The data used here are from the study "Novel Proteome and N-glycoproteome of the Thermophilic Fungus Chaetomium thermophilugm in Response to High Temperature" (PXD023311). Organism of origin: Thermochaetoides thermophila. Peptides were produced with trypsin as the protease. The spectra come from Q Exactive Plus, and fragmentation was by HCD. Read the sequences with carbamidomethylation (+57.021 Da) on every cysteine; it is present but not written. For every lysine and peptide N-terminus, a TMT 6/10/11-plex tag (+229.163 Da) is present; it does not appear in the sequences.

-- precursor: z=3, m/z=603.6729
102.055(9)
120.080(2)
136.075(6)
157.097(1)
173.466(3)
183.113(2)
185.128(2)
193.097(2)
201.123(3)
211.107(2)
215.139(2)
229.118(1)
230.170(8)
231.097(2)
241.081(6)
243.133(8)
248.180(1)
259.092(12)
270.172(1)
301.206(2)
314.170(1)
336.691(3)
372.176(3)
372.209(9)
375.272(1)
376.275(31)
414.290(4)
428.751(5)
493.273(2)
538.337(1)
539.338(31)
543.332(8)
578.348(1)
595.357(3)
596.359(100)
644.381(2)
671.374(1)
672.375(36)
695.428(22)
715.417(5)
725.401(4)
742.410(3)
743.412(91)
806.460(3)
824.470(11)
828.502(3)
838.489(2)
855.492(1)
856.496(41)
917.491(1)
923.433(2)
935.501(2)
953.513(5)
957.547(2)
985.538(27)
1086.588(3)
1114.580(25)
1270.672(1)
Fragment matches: {"376.28": "y1", "539.34": "y2", "270.17": "y2(2+)", "596.36": "y3", "695.43": "y4", "824.47": "y5", "953.51": "y6", "301.21": "b1", "414.29": "b2", "543.33": "b3", "672.38": "b4", "743.41": "b5", "856.50": "b6", "985.54": "b7", "1114.58": "b8", "1270.67": "b10", "578.35": "y3-H2O", "806.46": "y5-H2O", "935.50": "y6-H2O", "725.40": "b5-H2O", "838.49": "b6-H2O", "644.38": "a4", "715.42": "a5", "828.50": "a6", "957.55": "a7", "1086.59": "a8", "157.10": "internal VG", "185.13": "internal AL", "201.12": "internal EV-CO", "211.11": "internal EV-H2O", "215.14": "internal LE-CO", "229.12": "internal EV", "231.10": "internal EE-CO", "241.08": "internal EE-H2O", "243.13": "internal LE", "259.09": "internal EE", "314.17": "internal EAL", "372.18": "internal LEE", "102.06": "Imm-E", "136.08": "Imm-Y", "230.17": "intact tag"}
Matches:
* ALEEALEEVGYK, very high
Modifications: only the fixed ones | Calculated monoisotopic mass: 1807.9973 Da | Backbone bonds with an ion: 11 of 11 | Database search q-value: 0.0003 | Source protein: alanine--glyoxylate transaminase (CTHT_0002380, G0RZB6) | Location: 484-495 | Taxon: Chaetomium thermophilum | Order taken from the database: none